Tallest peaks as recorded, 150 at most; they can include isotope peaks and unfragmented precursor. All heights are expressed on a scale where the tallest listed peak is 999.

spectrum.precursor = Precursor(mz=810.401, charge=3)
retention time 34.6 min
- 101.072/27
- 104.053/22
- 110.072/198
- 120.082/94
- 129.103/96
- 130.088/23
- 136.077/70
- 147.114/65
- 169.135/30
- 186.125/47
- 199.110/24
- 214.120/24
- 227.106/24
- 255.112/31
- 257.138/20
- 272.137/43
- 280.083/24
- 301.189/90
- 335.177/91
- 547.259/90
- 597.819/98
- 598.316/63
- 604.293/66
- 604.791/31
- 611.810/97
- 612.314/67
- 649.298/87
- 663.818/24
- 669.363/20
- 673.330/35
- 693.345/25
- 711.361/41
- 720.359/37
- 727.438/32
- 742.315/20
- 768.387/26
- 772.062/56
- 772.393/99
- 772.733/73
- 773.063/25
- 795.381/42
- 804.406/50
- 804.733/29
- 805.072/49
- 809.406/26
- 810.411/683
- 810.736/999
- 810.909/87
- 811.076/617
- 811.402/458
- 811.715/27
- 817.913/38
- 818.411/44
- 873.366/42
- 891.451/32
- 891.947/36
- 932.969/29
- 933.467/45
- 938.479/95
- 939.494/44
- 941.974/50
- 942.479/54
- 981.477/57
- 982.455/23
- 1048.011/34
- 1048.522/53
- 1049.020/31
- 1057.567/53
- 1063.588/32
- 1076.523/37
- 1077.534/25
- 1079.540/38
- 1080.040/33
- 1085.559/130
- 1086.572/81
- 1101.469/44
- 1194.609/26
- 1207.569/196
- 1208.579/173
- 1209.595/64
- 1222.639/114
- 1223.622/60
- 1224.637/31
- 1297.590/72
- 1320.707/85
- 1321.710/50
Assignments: y_1 at 147.114 | y_3 at 335.177 | y_5 at 547.259 | y_7 at 795.381 | y_9 at 981.477 | y_11 at 1207.569 | y_11^2 at 604.293 | y_19^2 at 1079.540 | y_20^3 at 772.062 | b_2 at 272.137 | b_6 at 711.361 | b_8 at 938.479 | b_9 at 1085.559 | b_10^2 at 611.810 | b_13^2 at 768.387 | b_14^2 at 817.913 | b_15^2 at 891.451 | b_16^2 at 941.974 | b_18^2 at 1048.011 | b_19^2 at 1076.523 | y_1-H2O at 129.103 | y_1-NH3 at 130.088 | y_12-H2O^2 at 663.818 | b_2-NH3 at 255.112 | b_6-H2O at 693.345 | b_16-H2O^2 at 932.969 | b_16-NH3^2 at 933.467 | a_9 at 1057.567 | p-H2O^3 at 804.406 | TP internal at 199.110 | PE internal at 227.106 | immonium Q at 101.072 | immonium M at 104.053 | immonium H at 110.072 | immonium F at 120.082 | y_11^2 isotope at 604.791 | b_10^2 isotope at 612.314 | y_20^3 isotope at 772.393 | y_20^3 2nd isotope at 772.733 | y_20^3 3rd isotope at 773.063 | b_14^2 isotope at 818.411 | b_15^2 isotope at 891.947 | b_16^2 isotope at 942.479 | y_19^2 isotope at 1080.040 | b_9 isotope at 1086.572 | y_11 isotope at 1208.579
Match: DRPWVGVQFHPESVFTPDGMK
How sure: 99%
Mods: none | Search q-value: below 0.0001 | Neutral mass: 2428.181 Da

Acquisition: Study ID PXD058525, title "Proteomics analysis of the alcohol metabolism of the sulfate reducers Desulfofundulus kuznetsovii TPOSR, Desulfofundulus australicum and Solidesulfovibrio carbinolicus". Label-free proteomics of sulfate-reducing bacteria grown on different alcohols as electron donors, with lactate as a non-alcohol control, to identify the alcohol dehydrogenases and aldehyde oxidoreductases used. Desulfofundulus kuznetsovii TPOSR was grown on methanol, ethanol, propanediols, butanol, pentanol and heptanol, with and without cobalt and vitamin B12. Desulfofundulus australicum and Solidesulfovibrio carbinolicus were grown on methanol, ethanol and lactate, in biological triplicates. Sample details: material: cells; genotype: wild type; treatment: electron donor: methanol; dose: 20 mM; medium: sulfate basal medium with cobalt and vitamin B12; time: mid-exponential phase. The protease used was trypsin. Mass spectrometer Orbitrap Exploris 480, fragmentation HCD.